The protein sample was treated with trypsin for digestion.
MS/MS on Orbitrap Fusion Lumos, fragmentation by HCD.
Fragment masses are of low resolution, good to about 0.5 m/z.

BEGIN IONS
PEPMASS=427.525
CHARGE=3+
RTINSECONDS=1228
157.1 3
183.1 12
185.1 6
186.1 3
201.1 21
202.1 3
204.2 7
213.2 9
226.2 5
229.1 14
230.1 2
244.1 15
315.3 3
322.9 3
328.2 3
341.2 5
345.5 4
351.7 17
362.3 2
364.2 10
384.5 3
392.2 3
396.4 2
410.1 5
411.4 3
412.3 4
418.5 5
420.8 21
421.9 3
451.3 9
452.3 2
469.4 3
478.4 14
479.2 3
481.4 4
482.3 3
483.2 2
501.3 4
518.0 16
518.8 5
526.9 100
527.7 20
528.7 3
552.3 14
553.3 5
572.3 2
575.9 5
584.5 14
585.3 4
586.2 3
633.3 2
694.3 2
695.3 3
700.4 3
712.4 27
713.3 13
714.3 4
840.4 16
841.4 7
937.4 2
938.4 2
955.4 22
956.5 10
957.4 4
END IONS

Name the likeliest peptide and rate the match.
IDPDKC(cam)TSC(cam)GK 0.99

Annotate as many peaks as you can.
201.1,a2
204.2,y2
226.2,y4++
229.1,b2
351.7,y9+++
364.2,y3
420.8,y7++
451.3,y4
452.3,y4 M+1
478.4,y8++
518.0,y9-H2O++
526.9,y9++
552.3,y5
553.3,y5 M+1
584.5,y10++
694.3,y6-H2O
712.4,y6
713.3,y6 M+1
840.4,y7
841.4,y7 M+1
937.4,y8-H2O
955.4,y8
956.5,y8 M+1

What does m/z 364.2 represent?
At m/z 364.2 the ion is y3, which denotes the last 3 residues (CGK), charge 1+.

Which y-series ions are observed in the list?
y2, y3, y4, y5, y6, y7, y8, y9 and y10.

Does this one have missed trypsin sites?
The count is 1, after K5.

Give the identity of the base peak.
The ion observed at m/z 526.9 is y9++. It represents the last 9 residues (PDKCTSCGK), charge 2+.